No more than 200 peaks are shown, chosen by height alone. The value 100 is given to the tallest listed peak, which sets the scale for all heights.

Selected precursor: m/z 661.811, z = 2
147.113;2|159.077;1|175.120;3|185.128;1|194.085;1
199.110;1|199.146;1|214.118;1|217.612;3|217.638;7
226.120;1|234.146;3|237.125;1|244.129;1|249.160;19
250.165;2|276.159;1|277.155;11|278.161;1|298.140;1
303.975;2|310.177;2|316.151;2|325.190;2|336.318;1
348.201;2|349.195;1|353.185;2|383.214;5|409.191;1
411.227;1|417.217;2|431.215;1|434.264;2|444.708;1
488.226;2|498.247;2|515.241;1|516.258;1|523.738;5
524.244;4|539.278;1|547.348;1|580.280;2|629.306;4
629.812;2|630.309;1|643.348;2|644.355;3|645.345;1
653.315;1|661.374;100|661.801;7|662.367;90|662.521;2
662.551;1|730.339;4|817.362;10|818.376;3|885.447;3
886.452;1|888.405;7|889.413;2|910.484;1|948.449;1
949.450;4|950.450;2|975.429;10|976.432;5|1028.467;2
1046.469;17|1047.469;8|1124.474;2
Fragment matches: 175.120 -> y1 +R; 383.214 -> y3 +HA; 498.247 -> y4 +D; 730.339 -> y6 +TM; 817.362 -> y7 +S; 409.191 -> y7^2+; 888.405 -> y8 +A; 444.708 -> y8^2+; 975.429 -> y9 +S; 488.226 -> y9^2+; 1046.469 -> y10 +A; 523.738 -> y10^2+; 580.280 -> y11^2+ +L; 277.155 -> b2 +YL; 1028.467 -> y10-18; 417.217 -> b4-18; 249.160 -> a2; 159.077 -> AS internal; 185.128 -> LA internal; 250.165 -> a2 isotope; 524.244 -> y10^2+ isotope; 889.413 -> y8 isotope; 976.432 -> y9 isotope; 1047.469 -> y10 isotope
Proposed peptide: YLASASTMDHAR
Confidence in the match: 0.99
Alternatives: none
Modifications: none
Explained intensity: 31%
Bonds covered: 9 of 11
Protein match: Myelin basic protein (MBP, P02687)
Position in protein: 12-23
Organism: Bos taurus
Order taken from the database: T7-M8, H10-A11

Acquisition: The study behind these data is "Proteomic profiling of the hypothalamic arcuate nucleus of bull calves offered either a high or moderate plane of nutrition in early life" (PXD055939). Sample species: Bos taurus. Conditions of this sample: material: hypothalamic arcuate nucleus. Protein cleavage by trypsin. The measurements used Q Exactive HF as the mass spectrometer and HCD for fragmentation.